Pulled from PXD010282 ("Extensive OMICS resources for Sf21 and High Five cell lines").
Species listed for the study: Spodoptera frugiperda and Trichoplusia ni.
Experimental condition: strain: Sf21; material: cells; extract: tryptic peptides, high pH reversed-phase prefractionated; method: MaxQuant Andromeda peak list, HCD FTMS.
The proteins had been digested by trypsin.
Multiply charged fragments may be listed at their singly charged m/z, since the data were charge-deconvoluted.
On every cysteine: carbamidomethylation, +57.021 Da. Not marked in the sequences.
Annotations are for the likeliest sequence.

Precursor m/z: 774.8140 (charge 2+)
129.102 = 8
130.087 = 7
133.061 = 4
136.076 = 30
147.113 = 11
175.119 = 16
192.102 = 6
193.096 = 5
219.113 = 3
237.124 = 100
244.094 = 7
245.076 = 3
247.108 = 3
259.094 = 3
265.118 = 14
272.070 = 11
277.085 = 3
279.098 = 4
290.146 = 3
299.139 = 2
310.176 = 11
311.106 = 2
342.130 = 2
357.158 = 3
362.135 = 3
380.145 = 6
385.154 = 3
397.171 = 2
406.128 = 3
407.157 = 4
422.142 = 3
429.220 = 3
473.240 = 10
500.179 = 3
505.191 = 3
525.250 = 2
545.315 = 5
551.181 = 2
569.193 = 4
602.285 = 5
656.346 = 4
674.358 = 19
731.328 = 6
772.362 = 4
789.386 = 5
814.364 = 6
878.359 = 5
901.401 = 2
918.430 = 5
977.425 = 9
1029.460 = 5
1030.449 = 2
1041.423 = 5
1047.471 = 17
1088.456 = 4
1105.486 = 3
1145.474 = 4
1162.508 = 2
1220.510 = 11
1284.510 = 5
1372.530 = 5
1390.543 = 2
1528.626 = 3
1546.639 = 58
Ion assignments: y1-18 = 129.102 | y1-17 = 130.087 | Y immonium = 136.076 | y1 = 147.113 | a2 = 237.124 | internal DQ = 244.094 | b2-18 = 247.108 | internal EE = 259.094 | b2 = 265.118 | internal M(+15.99)E = 277.085 | internal YD = 279.098 | y2 = 310.176 | internal YM(+15.99) = 311.106 | y5-18(2+) = 357.158 | b3-18 = 362.135 | b3 = 380.145 | internal M(+15.99)EE = 406.128 | internal YDQ = 407.157 | y3 = 473.240 | internal YM(+15.99)EE = 569.193 | y4 = 602.285 | y5 = 731.328 | y6-64 = 814.364 | y6 = 878.359 | y7-64 = 977.425 | y7 = 1041.423 | y8-64 = 1105.486 | y9-64 = 1220.510 | y9 = 1284.510
Leading candidate: TYDQYM(+15.99)EEYYK
ID confidence: very high, 99%
Not ruled out: -
Modified residues: oxidation on M6 | Theoretical neutral mass: 1547.6126 Da | Error: +0.5 ppm | Intensity explained: 57% | Residues whose order the peaks leave open: T1-Y2